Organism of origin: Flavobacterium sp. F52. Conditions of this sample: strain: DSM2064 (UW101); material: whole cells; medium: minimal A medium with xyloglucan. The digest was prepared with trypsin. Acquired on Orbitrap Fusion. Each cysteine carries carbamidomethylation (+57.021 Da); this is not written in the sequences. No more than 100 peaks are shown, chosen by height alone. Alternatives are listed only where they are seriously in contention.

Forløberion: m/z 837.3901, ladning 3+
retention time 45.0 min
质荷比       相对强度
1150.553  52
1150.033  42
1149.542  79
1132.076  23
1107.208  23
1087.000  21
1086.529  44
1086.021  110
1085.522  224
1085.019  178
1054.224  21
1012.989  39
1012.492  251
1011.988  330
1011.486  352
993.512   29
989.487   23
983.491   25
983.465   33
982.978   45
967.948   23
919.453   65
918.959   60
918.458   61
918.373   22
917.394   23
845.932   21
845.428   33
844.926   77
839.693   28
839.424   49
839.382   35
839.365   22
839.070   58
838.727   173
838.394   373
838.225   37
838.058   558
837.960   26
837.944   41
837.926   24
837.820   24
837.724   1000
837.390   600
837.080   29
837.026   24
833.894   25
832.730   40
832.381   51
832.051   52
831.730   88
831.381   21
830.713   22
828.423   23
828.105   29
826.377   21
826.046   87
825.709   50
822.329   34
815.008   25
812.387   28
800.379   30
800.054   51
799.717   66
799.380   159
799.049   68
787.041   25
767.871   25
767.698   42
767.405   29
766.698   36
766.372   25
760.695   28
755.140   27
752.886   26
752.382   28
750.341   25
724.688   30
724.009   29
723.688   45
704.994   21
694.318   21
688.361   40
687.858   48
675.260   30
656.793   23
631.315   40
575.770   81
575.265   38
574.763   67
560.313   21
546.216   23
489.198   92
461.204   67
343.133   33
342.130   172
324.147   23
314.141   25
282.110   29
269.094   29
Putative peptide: DPEFGEFWQIIHDEFSETKR
Confidence: 0.99
PTMs: none; Molecular formula: C115H160N28O36; Precursor mass error: -2.6 ppm; Share of listed intensity explained: 59%; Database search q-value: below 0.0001; Precursor neutral mass: 2509.148 Da; Order not shown by the fragments: W8-Q9, D13-E14, F15-R20
Ion assignments:
- 837.724: precursor^3+ 13C
- 837.390: precursor^3+
- 1011.486: y8
- 1012.492: y8 13C
- 1085.522: y17^2+ 13C
- 1085.019: y17^2+
- 342.130: b3
- 799.380: y19^3+ 13C
- 1086.021: y17^2+ 13C2
- 489.198: b4
- 831.730: precursor-NH3^3+
- 1149.542: y18^2+
- 844.926: y13^2+
- 799.049: y19^3+
- 461.204: a4
- 574.763: y9^2+
- 799.717: y19^3+ 13C2
- 919.453: y14^2+ 13C2
- 918.458: y14^2+
- 918.959: y14^2+ 13C
- 800.054: y19^3+ 13C3
- 687.858: y11^2+
- 982.978: y15^2+
- 723.688: y17^3+
- 1086.529: y17^2+ 13C3
- 1150.033: y18^2+ 13C
- 631.315: y10^2+
- 688.361: y11^2+ 13C
- 575.265: y9^2+ 13C
- 766.698: y18^3+
- 822.329: b7
- 845.428: y13^2+ 13C
- 343.133: b3 13C
- 675.260: b6
- 767.405: y6
- 750.341: b12^2+
- 314.141: a3
- 546.216: b5
- 845.932: y13^2+ 13C2
- 831.381: precursor-H2O^3+